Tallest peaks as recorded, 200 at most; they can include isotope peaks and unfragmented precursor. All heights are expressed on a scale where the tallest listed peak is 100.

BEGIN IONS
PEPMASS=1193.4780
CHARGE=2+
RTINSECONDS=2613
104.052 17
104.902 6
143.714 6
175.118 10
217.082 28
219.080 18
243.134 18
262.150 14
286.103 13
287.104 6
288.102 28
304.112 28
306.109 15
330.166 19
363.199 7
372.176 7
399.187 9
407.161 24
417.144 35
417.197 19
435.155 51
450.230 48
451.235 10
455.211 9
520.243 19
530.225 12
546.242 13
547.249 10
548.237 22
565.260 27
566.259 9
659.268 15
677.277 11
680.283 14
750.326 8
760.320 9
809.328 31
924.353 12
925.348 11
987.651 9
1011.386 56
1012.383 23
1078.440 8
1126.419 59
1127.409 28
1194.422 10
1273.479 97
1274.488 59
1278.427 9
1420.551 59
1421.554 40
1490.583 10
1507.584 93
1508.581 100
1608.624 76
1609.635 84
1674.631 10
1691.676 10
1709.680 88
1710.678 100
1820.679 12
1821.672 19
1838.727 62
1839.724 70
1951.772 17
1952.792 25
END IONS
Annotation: 175.118 [y1+ +R], 262.150 [y2+ +S], 363.199 [y3+ +T], 450.230 [y4+ +S], 565.260 [y5+ +D], 680.283 [y6+ +D], 809.328 [y7+ +E], 924.353 [y8+ +D], 1011.386 [y9+ +S], 1126.419 [y10+ +D], 1273.479 [y11+ +F], 1420.551 [y12+ +F], 1507.584 [y13+ +S], 1608.624 [y14+ +T], 1709.680 [y15+ +T], 1838.727 [y16+ +E], 219.080 [b2+ +MS], 306.109 [b3+ +S], 435.155 [b4+ +E], 548.237 [b5+ +L], 677.277 [b6+ +E], 1691.676 [y15-H2O+], 288.102 [b3-H2O+], 417.144 [b4-H2O+], 530.225 [b5-H2O+], 659.268 [b6-H2O+], 760.320 [b7-H2O+], 407.161 [a4+], 520.243 [a5+], 217.082 [int SE], 243.134 [int EL], 286.103 [int SSE-H2O], 304.112 [int SSE], 330.166 [int SEL], 372.176 [int ELE], 417.197 [int SSEL], 104.052 [imm(M)], 451.235 [y4+ 13C], 566.259 [y5+ 13C], 925.348 [y8+ 13C], 1012.383 [y9+ 13C], 1274.488 [y11+ 13C], 1421.554 [y12+ 13C], 1508.581 [y13+ 13C], 1609.635 [y14+ 13C], 1710.678 [y15+ 13C], 1839.724 [y16+ 13C]
Top hit: MSSELETTSFFDSDEDDSTSR
ID confidence: high, 99%
Modified residues: none
Molecular formula: C96H144N24O45S
Theoretical neutral mass: 2384.9438 Da
Intensity explained: 88%
Backbone bonds with an ion: 19 of 20
Protein match: Segment polarity protein dishevelled homolog DVL-3 (DVL3, Q92997)
Protein's organism: Homo sapiens
Observed mass: 2384.941 Da
Residues whose order the peaks leave open: M1-S2

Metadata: The sample was obtained from Homo sapiens. Conditions of this sample: strain: HEK293; material: immunoprecipitated FLAG-DVL3 gel band from cells; genotype: FLAG-DVL3 overexpression; extract: in-gel trypsin/chymotrypsin digest, unenriched; method: nanoLC-MS/MS DDA HCD, 65 min gradient. The digestion used trypsin. The data were collected using HCD fragmentation.